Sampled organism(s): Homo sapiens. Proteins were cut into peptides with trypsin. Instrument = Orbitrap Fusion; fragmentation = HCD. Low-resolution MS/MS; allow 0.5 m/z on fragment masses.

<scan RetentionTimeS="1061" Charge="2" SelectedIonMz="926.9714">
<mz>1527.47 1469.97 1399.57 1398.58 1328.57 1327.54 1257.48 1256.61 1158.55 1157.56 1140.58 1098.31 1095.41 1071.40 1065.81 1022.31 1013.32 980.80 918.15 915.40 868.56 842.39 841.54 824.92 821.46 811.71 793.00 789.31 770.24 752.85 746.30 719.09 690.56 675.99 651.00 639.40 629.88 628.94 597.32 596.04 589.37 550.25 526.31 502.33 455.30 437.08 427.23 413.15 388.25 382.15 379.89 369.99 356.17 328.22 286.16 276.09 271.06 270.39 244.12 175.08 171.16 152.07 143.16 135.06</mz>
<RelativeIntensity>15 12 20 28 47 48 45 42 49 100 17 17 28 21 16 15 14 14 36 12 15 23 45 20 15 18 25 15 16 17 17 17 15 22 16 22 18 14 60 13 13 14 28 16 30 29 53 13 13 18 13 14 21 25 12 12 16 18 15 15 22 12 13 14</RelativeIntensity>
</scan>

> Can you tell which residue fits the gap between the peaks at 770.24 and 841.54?
The separation is 71.30, consistent with alanine (A) at residue mass 71.04.

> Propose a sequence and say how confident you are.
AVVGGAAAVSTQAMHNGSPK
How sure: 99%

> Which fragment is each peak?
ion	m/z
y2 +PK	244.12
y4 +GS	388.25
y5 +N	502.33
y6 +H	639.40
y7 +M	770.24
y8 +A	841.54
y11 +STQ	1157.56
y12 +V	1256.61
y12^2+	628.94
y13 +A	1327.54
y14 +A	1398.58
b2 +AV	171.16
b6	455.30
b7 +A	526.31
b8 +A	597.32
a2	143.16
a5	356.17
a6	427.23
parent-H2O^2+	918.15
y8 M+1	842.39
y11 M+1	1158.55
y13 M+1	1328.57
y14 M+1	1399.57

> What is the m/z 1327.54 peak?
m/z 1327.54 = y13; the last 13 residues (AVSTQAMHNGSPK), charge 1+.

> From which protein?
Leucine-rich repeat and calponin homology domain-containing protein 4 (LRCH4, O75427), residues 440 to 459.

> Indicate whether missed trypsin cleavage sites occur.
The peptide contains none.

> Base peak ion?
The ion at m/z 1157.56 is y11, corresponding to the last 11 residues (STQAMHNGSPK), charge 1+.